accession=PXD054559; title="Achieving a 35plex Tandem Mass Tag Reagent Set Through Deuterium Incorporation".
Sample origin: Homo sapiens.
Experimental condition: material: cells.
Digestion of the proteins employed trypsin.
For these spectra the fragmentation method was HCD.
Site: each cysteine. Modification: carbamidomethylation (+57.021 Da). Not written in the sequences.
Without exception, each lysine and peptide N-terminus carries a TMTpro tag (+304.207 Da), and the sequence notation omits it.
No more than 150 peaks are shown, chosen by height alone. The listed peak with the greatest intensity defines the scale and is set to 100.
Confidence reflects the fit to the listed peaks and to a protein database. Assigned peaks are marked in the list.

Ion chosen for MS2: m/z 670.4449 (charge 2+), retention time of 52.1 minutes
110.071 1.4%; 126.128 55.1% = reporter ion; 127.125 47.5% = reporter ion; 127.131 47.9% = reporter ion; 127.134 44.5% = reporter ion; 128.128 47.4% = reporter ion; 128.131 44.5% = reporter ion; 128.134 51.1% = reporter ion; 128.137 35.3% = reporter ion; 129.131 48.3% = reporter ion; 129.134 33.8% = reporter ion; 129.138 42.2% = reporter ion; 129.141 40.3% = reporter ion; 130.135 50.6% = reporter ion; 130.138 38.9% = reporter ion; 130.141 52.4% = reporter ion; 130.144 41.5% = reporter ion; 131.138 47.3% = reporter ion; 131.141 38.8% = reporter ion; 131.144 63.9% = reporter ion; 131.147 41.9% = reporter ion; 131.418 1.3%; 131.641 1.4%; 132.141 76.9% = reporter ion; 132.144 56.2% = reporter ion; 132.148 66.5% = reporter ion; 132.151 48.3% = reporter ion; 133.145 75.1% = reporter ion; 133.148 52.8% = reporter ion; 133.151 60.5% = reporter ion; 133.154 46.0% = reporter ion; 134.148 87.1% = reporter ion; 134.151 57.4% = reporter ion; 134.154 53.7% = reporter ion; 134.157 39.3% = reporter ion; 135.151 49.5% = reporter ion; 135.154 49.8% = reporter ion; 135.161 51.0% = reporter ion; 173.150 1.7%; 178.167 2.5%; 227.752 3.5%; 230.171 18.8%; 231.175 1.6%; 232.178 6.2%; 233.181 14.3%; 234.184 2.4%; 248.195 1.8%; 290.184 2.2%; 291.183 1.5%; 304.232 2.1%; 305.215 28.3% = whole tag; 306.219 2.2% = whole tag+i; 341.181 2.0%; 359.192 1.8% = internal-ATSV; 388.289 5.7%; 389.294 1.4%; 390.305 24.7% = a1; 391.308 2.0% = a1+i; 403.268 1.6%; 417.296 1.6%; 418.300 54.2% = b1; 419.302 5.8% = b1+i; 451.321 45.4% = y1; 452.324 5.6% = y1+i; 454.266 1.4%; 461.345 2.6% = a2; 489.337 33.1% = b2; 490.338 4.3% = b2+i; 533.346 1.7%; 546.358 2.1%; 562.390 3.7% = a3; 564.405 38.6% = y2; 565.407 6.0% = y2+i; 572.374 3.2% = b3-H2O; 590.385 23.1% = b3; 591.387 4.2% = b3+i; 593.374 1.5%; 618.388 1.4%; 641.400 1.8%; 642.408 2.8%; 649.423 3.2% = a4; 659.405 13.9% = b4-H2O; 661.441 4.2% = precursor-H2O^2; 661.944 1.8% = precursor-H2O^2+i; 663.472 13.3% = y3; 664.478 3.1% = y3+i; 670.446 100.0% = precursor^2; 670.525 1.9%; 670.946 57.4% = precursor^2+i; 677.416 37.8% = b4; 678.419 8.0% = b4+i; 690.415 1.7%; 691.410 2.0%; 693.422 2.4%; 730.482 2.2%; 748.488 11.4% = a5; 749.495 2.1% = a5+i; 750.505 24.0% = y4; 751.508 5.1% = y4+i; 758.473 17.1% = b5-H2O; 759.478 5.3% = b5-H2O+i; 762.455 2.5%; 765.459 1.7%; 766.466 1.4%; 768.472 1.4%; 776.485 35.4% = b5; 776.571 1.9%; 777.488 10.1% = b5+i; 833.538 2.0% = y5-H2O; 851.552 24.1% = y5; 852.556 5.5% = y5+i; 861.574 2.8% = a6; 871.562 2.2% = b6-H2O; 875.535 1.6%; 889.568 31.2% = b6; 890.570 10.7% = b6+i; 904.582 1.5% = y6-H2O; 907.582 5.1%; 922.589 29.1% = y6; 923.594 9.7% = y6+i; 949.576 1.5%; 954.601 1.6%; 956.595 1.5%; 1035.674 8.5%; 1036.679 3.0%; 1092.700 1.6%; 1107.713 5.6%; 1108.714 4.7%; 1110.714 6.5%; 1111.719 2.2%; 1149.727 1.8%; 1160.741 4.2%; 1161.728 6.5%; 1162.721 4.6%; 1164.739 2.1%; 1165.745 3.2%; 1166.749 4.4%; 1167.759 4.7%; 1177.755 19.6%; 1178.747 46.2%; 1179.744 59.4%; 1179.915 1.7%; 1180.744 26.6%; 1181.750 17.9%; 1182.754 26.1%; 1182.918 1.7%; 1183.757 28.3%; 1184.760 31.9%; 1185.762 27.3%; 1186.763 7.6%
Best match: LATSVLK
How sure: 0.99
Formula: C49[13C]14H112N10[15N]4O16; Theoretical neutral mass: 1338.8732 Da; Precursor mass error: +1.5 ppm; Share of listed intensity explained: 84%; Bonds covered: 6 of 6; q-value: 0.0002; Residues the ladder does not order: none